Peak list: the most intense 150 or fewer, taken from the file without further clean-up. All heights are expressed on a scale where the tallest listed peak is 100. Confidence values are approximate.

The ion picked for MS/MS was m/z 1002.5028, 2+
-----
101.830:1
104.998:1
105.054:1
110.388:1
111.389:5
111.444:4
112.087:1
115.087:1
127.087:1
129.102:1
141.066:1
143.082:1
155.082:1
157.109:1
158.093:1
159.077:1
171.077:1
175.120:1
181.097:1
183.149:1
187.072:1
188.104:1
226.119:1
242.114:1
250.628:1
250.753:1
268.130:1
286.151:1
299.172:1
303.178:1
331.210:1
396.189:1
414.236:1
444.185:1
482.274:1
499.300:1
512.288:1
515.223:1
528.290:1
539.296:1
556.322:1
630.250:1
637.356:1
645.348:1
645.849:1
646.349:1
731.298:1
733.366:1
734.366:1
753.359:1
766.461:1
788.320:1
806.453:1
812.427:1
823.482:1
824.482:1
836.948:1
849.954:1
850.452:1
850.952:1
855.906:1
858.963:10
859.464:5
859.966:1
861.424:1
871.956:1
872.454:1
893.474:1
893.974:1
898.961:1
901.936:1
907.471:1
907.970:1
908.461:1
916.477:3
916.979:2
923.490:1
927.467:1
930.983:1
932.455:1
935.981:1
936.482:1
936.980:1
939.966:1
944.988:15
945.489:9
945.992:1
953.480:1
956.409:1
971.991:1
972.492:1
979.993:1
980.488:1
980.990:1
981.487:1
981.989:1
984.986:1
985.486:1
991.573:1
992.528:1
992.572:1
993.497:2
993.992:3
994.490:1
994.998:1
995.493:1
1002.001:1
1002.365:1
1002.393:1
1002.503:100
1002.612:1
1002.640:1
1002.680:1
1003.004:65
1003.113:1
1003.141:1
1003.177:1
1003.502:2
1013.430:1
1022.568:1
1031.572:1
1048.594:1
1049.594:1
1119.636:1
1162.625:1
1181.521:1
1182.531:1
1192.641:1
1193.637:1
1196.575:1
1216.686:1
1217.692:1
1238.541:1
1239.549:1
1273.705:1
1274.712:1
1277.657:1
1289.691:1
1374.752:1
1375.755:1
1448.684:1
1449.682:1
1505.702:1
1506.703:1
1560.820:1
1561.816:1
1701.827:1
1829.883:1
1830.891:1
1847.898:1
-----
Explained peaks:
- 175.120: y(1) +R
- 303.178: y(3) +GA
- 499.300: y(5) +PV
- 556.322: y(6) +G
- 766.461: y(8) +PI
- 823.482: y(9) +G
- 991.573: y(11) +PA
- 1048.594: y(12) +G
- 1119.636: y(13) +A
- 1216.686: y(14) +P
- 1273.705: y(15) +G
- 637.356: y(15)++
- 1374.752: y(16) +T
- 1560.820: y(18) +GE
- 858.963: y(19)++ +R
- 916.477: y(20)++ +D
- 944.988: y(21)++ +G
- 444.185: b(4)
- 630.250: b(6) +GE
- 731.298: b(7) +T
- 788.320: b(8) +G
- 956.409: b(10) +PA
- 1013.430: b(11) +G
- 1181.521: b(13) +PA
- 1238.541: b(14) +G
- 1448.684: b(16) +PI
- 1505.702: b(17) +G
- 753.359: b(17)++
- 1701.827: b(19) +PV
- 1829.883: b(21) +GA
- 157.109: y(1)-H2O
- 158.093: y(1)-NH3
- 286.151: y(3)-NH3
- 482.274: y(5)-NH3
- 539.296: y(6)-NH3
- 806.453: y(9)-NH3
- 1031.572: y(12)-NH3
- 849.954: y(19)-H2O++
- 850.452: y(19)-NH3++
- 907.471: y(20)-H2O++
- 935.981: y(21)-H2O++
- 993.497: precursor-H2O++
- 1002.503: precursor++
- 127.087: int GP-CO
- 141.066: int TG-H2O
- 155.082: int GP
- 159.077: int TG
- 187.072: int GE
- 226.119: int GPA
- 112.087: imm(R-NH3)
- 824.482: y(9) isotope
- 850.952: y(19)-NH3++ isotope
- 859.464: y(19)++ isotope
- 859.966: y(19)++ 2nd isotope
- 907.970: y(20)-H2O++ isotope
- 916.979: y(20)++ isotope
- 936.482: y(21)-H2O++ isotope
- 936.980: y(21)-H2O++ 2nd isotope
- 945.489: y(21)++ isotope
- 945.992: y(21)++ 2nd isotope
- 992.572: y(11) isotope
- 993.992: precursor-H2O++ isotope
- 994.490: precursor-H2O++ 2nd isotope
- 994.998: precursor-H2O++ 3rd isotope
- 1049.594: y(12) isotope
- 1182.531: b(13) isotope
- 1217.692: y(14) isotope
- 1239.549: b(14) isotope
- 1274.712: y(15) isotope
- 1375.755: y(16) isotope
- 1449.682: b(16) isotope
- 1506.703: b(17) isotope
- 1561.816: y(18) isotope
- 1830.891: b(21) isotope
Top candidate: N(deam)GDRGETGPAGPAGPIGPVGAR - high, 99%
Mods: deamidation on N1; Molecular formula: C83H134N28O30; Monoisotopic mass: 2002.9821 Da; Precursor error: +4.5 ppm; Share of listed intensity explained: 65%; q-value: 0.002; Order not shown by the fragments: G5-E6, P12-A13, P15-I16, P18-V19, G20-A21

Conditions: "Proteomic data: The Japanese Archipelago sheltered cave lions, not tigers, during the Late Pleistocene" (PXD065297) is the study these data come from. Sample details: organism: Panthera leo; material: bone; setting: modern museum specimen; extract: ammonium bicarbonate extraction, trypsin digestion. Digest: trypsin. Data were collected with HCD fragmentation on Orbitrap Exploris 480.